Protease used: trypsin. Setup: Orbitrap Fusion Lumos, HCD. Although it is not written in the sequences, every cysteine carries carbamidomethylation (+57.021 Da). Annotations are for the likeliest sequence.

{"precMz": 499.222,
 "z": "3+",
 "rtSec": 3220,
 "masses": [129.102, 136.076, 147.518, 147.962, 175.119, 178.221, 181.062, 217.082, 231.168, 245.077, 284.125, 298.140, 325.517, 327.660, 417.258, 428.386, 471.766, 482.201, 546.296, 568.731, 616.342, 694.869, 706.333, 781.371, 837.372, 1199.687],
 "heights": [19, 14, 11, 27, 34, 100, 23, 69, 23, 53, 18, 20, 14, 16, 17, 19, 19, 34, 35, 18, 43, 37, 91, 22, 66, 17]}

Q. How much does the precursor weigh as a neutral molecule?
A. Multiplying (m/z − 1.00728) by 3 gives a neutral mass of 1494.644 Da.

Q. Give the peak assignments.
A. y1 +R = 175.119, y2 +K(gg) = 417.258, y3 +E = 546.296, y4 +C = 706.333, y5 +M = 837.372, b2 +DE = 245.077, a2 = 217.082

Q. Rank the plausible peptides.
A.
1. DEVDSLMCEK(gg)R - 0.99

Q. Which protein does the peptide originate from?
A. Serine/threonine-protein kinase N2 (PKN2, Q16513), residues 697 to 707.